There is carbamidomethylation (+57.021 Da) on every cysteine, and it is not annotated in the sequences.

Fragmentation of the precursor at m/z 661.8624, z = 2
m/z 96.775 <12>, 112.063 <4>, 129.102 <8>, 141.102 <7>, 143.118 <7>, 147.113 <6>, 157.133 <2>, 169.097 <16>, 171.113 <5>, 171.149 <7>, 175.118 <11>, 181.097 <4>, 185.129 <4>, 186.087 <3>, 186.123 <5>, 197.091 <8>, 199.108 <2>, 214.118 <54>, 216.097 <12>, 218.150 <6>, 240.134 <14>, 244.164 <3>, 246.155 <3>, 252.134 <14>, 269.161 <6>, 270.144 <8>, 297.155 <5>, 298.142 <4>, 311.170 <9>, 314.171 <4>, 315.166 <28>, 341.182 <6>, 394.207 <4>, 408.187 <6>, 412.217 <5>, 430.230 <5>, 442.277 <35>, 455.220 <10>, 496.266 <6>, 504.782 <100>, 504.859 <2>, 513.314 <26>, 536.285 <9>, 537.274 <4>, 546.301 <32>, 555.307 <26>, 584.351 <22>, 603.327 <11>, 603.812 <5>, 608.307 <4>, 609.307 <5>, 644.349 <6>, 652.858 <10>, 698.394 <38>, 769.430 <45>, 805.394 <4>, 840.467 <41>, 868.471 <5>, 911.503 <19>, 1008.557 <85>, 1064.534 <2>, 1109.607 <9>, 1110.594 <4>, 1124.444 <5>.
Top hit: VNTPAAANAAPVAR (high, 99%)
Error: -0.0 ppm; Share of listed intensity explained: 86%; Bond coverage: 11 of 13; Peptide ends: one end was not made by the enzyme; Residues whose order the peaks leave open: V1-N2, P11-V12
Fragment matches:
  141.10 internal PA-CO
  143.12 internal VA-CO
  169.10 internal PA
  171.11 internal VA
  175.12 y1
  181.10 internal TP-H2O
  186.09 internal AN
  186.12 a2
  197.09 b2-NH3
  199.11 internal TP
  214.12 b2
  216.10 internal NT
  240.13 internal PAA
  246.16 y2
  252.13 internal TPA-H2O
  270.14 internal TPA
  297.16 b3-H2O
  298.14 b3-NH3
  311.17 internal PAAA
  315.17 b3
  341.18 internal TPAA
  394.21 b4-H2O
  412.22 b4
  442.28 y4
  496.27 y11-NH3++
  504.78 y11++
  513.31 y5
  536.29 b6-H2O
  546.30 y12-H2O++
  555.31 y12++
  584.35 y6
  603.33 y13-H2O++
  603.81 y13-NH3++
  608.31 b7-NH3
  652.86 precursor-H2O++
  698.39 y7
  769.43 y8
  840.47 y9
  911.50 y10
  1008.56 y11
  1109.61 y12

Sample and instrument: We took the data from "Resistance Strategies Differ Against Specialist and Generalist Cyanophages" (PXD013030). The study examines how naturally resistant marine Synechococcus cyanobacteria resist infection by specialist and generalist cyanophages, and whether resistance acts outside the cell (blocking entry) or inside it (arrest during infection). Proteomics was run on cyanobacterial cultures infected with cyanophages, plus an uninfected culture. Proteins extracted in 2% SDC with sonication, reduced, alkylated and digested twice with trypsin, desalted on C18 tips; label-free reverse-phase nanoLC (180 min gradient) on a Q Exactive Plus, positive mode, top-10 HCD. The sample: organism: Synechococcus; treatment: cyanophage infection. Cleavage enzyme: trypsin. The peptide ions were fragmented by HCD.